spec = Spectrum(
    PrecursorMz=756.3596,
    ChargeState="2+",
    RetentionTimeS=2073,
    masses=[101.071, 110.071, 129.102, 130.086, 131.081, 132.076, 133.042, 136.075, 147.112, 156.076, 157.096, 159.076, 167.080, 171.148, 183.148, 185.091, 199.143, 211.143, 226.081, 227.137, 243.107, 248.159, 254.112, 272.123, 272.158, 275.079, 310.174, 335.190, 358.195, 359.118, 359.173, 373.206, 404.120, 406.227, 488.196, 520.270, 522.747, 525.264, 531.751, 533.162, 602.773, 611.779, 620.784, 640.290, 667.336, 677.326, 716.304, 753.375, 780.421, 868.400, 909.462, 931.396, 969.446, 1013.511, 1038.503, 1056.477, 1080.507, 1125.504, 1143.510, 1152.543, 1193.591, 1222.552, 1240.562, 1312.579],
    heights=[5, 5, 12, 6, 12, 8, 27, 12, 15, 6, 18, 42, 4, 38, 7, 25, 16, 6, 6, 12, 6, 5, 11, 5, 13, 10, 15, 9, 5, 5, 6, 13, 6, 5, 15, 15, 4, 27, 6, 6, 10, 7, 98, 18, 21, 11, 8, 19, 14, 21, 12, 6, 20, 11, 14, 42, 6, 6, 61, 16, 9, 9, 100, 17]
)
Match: SALPSSTDIDSQYK
Confidence: very high, 99%
Modified residues: none
Molecular formula: C64H102N16O26
Theoretical neutral mass: 1510.7151 Da
Share of listed intensity explained: 65%
Bond coverage: 11 of 13
Protein match: NAD(P)H-hydrate epimerase (LOC116286251, A0A6P8H803)
Residues: 151-164
Residues the ladder does not order: S1-A2, S11-Q12
Annotated peaks: 101.071 = imm. Q, 129.102 = y1-H2O, 130.086 = y1-NH3, 131.081 = a2, 136.075 = imm. Y, 147.112 = y1, 157.096 = internal PS-CO, 159.076 = b2, 167.080 = internal PS-H2O, 183.148 = internal LP-CO, 185.091 = internal PS, 211.143 = internal LP, 254.112 = internal PSS-H2O, 272.123 = internal PSS, 272.158 = b3, 310.174 = y2, 488.196 = internal PSSTD, 525.264 = y4, 611.779 = y11-H2O++, 620.784 = y11++, 640.290 = y5, 677.326 = y12++, 753.375 = y6, 868.400 = y7, 969.446 = y8, 1056.477 = y9, 1125.504 = y10-H2O, 1143.510 = y10, 1222.552 = y11-H2O, 1240.562 = y11

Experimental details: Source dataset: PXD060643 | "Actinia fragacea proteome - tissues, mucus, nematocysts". The sample was sourced from Actinia fragacea. Recorded for this sample: extract: SDT buffer protein extract, trypsin digest. The peptides come from proteins digested with trypsin. Acquisition details: instrument Q Exactive HF, fragmentation HCD.